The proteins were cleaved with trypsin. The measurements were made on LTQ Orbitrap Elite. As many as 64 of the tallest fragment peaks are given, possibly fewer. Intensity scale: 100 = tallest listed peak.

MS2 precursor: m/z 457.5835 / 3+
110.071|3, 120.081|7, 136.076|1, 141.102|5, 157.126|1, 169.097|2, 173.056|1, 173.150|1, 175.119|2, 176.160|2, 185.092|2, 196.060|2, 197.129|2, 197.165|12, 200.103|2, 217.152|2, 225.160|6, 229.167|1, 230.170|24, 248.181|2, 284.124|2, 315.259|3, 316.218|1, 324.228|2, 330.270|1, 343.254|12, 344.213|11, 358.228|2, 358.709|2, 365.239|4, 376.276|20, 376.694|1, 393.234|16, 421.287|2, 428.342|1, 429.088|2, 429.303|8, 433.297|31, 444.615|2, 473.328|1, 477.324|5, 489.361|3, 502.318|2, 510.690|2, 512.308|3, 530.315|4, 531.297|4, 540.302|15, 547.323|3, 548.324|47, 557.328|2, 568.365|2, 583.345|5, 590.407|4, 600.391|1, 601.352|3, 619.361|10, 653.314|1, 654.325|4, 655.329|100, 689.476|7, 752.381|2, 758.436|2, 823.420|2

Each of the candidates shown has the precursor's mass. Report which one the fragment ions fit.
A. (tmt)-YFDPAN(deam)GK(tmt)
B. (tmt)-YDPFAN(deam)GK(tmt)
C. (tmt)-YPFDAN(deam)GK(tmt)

Result: A, (tmt)-YFDPAN(deam)GK(tmt). Matches among the b and y ions: 11 for A, 8 for B and 8 for C.

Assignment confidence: 99%
Assignments: b3 = 655.329; y3 = 548.324; y2 = 433.297; tag ion = 230.170; y1 = 376.276; b1 = 393.234; b2 = 540.302; y4 = 619.361; imm. F = 120.081; PA-CO internal = 141.102; y3-H2O = 530.315; a1 = 365.239; y3-NH3 = 531.297; a2 = 512.308; y4-H2O = 601.352; b5 = 823.420; PA internal = 169.097; y2++ = 217.152; b4 = 752.381; DPA internal = 284.124; y5++ = 358.709; imm. Y = 136.076; N(deam)G internal = 173.056